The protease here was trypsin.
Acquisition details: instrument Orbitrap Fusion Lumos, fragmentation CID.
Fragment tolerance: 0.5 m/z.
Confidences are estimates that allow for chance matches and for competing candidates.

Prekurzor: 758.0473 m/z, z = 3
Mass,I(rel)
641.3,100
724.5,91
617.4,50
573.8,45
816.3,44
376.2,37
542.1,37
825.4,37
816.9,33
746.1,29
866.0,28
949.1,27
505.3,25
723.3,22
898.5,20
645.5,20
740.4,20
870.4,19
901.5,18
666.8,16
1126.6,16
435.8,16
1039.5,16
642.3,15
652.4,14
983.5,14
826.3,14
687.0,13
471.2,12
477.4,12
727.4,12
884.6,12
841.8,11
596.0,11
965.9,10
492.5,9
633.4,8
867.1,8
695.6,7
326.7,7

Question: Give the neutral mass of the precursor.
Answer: Result 2271.120 Da; calc: (m/z − 1.00728) × 3.

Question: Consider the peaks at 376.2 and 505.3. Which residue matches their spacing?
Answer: The match is glutamate (E): gap 129.1, residue mass 129.0.

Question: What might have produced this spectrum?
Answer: (+42.01)-ADLEAVLADVSYLM(+15.99)AM(+15.99)EK(+229.16) (confidence 99%)

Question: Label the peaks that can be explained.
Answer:
| m/z | ion |
|---|---|
| 376.2 | y1 |
| 505.3 | y2 |
| 652.4 | y3 |
| 326.7 | y3++ |
| 723.3 | y4 |
| 870.4 | y5 |
| 435.8 | y5++ |
| 983.5 | y6 |
| 573.8 | y7++ |
| 617.4 | y8++ |
| 666.8 | y9++ |
| 724.5 | y10++ |
| 816.3 | y12++ |
| 866.0 | y13++ |
| 901.5 | y14++ |
| 965.9 | y15++ |
| 471.2 | b4 |
| 542.1 | b5 |
| 641.3 | b6 |
| 825.4 | b8 |
| 1039.5 | b10 |
| 1126.6 | b11 |
| 645.5 | b12++ |
| 884.6 | b16++ |
| 949.1 | b17++ |
| 642.3 | b6 M+1 |
| 826.3 | b8 M+1 |

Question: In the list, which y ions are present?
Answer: y1, y2, y3, y4, y5, y6, y7, y8, y9, y10, y12, y13, y14 and y15.

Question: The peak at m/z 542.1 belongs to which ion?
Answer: The ion at m/z 542.1 is b5, corresponding to the first 5 residues (ADLEA), charge 1+.

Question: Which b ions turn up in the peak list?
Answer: b4, b5, b6, b8, b10, b11, b12, b16 and b17.

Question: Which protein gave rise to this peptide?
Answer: Beta-adrenergic receptor kinase 1 (GRK2, P25098), residues 2 to 19; number of other genes with the same peptide: 1.